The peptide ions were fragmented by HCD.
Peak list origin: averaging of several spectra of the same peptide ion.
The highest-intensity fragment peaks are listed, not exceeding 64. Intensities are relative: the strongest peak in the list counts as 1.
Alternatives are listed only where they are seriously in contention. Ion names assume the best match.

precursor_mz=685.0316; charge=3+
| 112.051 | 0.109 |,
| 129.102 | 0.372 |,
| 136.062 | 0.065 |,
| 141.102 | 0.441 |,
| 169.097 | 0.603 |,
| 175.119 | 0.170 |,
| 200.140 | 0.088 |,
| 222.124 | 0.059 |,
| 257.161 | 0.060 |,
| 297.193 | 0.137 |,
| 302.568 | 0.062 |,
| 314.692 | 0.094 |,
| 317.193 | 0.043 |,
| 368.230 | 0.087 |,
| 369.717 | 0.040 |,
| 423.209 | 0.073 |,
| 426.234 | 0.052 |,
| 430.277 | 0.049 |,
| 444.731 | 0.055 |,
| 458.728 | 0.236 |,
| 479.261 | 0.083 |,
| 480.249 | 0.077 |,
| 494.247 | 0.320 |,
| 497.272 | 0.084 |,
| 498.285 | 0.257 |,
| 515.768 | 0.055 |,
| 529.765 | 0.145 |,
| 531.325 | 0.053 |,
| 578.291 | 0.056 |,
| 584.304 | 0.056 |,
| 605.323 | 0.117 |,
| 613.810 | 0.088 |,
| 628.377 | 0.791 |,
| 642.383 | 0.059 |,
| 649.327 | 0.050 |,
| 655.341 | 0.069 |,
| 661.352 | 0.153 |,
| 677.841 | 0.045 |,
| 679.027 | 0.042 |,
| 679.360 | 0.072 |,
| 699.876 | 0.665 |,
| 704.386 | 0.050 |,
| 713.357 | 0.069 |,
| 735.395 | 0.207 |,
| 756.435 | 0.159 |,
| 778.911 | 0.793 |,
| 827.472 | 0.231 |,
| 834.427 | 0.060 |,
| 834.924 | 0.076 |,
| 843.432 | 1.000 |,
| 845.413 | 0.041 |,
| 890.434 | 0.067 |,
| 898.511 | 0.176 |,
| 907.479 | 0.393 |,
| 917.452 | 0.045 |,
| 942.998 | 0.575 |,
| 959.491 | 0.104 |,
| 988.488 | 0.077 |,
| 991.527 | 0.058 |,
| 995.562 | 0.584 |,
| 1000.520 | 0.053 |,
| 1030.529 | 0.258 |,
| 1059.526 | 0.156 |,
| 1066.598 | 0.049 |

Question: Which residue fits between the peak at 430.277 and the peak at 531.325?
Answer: A gap of 101.048 fits threonine (T), residue mass 101.048.

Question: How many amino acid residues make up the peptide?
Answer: Number of residues: 22.

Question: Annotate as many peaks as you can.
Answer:
175.119	y1 +R
317.193	y3 +AA
430.277	y4 +L
531.325	y5 +T
628.377	y6 +P
314.692	y6^2
756.435	y7 +Q
827.472	y8 +A
898.511	y9 +A
995.562	y10 +P
498.285	y10^2
1066.598	y11 +A
843.432	y18^2
907.479	y19^2 +K
605.323	y19^3
942.998	y20^2 +A
991.527	y21^2 +P
661.352	y21^3
169.097	b2 +AP
368.230	b4 +AK
845.413	b9
423.209	b9^2
458.728	b10^2 +A
494.247	b11^2 +A
529.765	b12^2 +A
578.291	b13^2 +P
613.810	b14^2 +A
649.327	b15^2 +A
713.357	b16^2 +Q
257.161	y5-18^2
369.717	y7-18^2
834.427	y18-18^2
834.924	y18-17^2
222.124	b3-18
141.102	a2
679.027	precursor-18^3
679.360	precursor-17^3
200.140	int(AK)
297.193	int(PAK)
479.261	int(PAAAAP)

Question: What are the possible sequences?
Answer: APAKESAPAAAAPAAQPTLAAR, carrying a sodium ion in place of a proton (+21.982 Da) at an undetermined site, 99%